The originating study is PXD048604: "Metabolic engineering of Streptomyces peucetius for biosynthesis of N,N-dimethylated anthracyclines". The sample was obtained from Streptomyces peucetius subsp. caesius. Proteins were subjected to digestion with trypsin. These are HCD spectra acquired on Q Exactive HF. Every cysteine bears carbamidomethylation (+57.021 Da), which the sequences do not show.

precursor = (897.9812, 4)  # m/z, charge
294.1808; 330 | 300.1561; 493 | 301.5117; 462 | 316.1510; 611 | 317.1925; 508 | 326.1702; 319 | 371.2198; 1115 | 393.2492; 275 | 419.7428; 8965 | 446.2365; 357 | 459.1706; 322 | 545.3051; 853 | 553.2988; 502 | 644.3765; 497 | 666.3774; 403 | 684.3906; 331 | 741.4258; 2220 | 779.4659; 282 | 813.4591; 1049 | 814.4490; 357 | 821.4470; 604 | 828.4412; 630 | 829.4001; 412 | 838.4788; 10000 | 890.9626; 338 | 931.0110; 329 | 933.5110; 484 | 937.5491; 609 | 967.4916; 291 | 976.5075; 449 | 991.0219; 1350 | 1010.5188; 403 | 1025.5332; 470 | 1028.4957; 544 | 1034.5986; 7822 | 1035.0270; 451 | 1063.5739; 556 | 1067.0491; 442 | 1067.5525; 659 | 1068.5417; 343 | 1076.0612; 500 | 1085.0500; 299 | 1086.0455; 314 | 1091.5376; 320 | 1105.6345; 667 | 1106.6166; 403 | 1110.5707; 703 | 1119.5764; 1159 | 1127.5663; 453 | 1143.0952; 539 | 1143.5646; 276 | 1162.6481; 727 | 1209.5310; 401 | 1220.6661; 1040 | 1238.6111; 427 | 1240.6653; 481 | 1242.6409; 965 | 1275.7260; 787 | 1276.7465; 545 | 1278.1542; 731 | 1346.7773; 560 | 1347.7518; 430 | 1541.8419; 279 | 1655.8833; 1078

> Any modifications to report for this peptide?
The answer is no.

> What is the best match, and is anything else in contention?
TVLDAALLHEVIAGHDPLDSTSIDAPVPPVVEAAR 99%

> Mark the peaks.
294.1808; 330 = PVP internal | 300.1561; 493 = LDA internal | 301.5117; 462 = ? | 316.1510; 611 = LDS internal | 317.1925; 508 = y3 | 326.1702; 319 = DPL internal | 371.2198; 1115 = y7^2 | 393.2492; 275 = VPPV internal | 419.7428; 8965 = y8^2 | 446.2365; 357 = y4 | 459.1706; 322 = ? | 545.3051; 853 = y5 | 553.2988; 502 = b6-18 | 644.3765; 497 = y6 | 666.3774; 403 = b7-18 | 684.3906; 331 = b7 | 741.4258; 2220 = y7 | 779.4659; 282 = b8-18 | 813.4591; 1049 = ? | 814.4490; 357 = ? | 821.4470; 604 = y8-17 | 828.4412; 630 = b16^2 | 829.4001; 412 = ? | 838.4788; 10000 = y8 | 890.9626; 338 = ? | 931.0110; 329 = ? | 933.5110; 484 = b18^2 | 937.5491; 609 = y9 | 967.4916; 291 = ? | 976.5075; 449 = ? | 991.0219; 1350 = b19^2 | 1010.5188; 403 = ? | 1025.5332; 470 = b20-18^2 | 1028.4957; 544 = ? | 1034.5986; 7822 = y10 | 1035.0270; 451 = ? | 1063.5739; 556 = b10 | 1067.0491; 442 = ? | 1067.5525; 659 = ? | 1068.5417; 343 = ? | 1076.0612; 500 = b21-18^2 | 1085.0500; 299 = b21^2 | 1086.0455; 314 = ? | 1091.5376; 320 = ? | 1105.6345; 667 = y11 | 1106.6166; 403 = ? | 1110.5707; 703 = ? | 1119.5764; 1159 = b22-18^2 | 1127.5663; 453 = ? | 1143.0952; 539 = ? | 1143.5646; 276 = ? | 1162.6481; 727 = b11 | 1209.5310; 401 = ? | 1220.6661; 1040 = y12 | 1238.6111; 427 = ? | 1240.6653; 481 = ? | 1242.6409; 965 = b24^2 | 1275.7260; 787 = b12 | 1276.7465; 545 = ? | 1278.1542; 731 = b25^2 | 1346.7773; 560 = b13 | 1347.7518; 430 = ? | 1541.8419; 279 = ? | 1655.8833; 1078 = b16

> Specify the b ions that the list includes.
b7, b10, b11, b12, b13, b16, b18, b19, b21, b24 and b25.

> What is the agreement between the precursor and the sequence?
Theoretical m/z 897.9782; mass error +3.4 ppm.

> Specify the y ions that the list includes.
y3, y4, y5, y6, y7, y8, y9, y10, y11 and y12.

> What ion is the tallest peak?
At m/z 838.4788 the ion is y8, which denotes the last 8 residues (PPVVEAAR), charge 1+.